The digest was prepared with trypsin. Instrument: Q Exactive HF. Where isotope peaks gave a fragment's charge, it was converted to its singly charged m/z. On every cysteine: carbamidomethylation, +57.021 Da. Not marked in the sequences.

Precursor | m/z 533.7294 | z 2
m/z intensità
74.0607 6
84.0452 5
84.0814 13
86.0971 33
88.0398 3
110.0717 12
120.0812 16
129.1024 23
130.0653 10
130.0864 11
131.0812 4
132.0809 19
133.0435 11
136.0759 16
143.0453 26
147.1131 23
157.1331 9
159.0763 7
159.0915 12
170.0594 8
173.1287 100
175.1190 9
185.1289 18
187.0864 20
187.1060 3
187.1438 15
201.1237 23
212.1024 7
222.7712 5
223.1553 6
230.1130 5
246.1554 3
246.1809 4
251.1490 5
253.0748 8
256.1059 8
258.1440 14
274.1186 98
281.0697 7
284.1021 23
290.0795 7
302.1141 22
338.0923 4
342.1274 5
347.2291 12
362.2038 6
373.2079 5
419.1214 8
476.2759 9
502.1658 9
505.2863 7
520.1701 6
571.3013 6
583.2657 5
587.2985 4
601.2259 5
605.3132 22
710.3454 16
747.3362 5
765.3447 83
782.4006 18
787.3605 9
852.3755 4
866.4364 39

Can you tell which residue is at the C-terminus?
Lysine (K)

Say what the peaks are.
74.0607,imm. T
84.0452,imm. E-H2O
84.0814,imm. K-NH3
88.0398,a1+
129.1024,y1-H2O+
130.0864,y1-NH3+
133.0435,imm. C(cam)
147.1131,y1+
159.0915,imm. W
246.1809,y2+
274.1186,a2+
284.1021,b2-H2O+
302.1141,b2+
347.2291,y3+
419.1214,int(CEE)
476.2759,y4+
520.1701,int(CEET)
587.2985,y5-H2O+
605.3132,y5+
747.3362,y6-H2O+
765.3447,y6+

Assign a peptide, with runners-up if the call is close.
- DWCEETVK [0.99]

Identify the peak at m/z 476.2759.
At m/z 476.2759: y4+, corresponding to the last 4 residues (ETVK), charge 1+.

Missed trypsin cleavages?
None.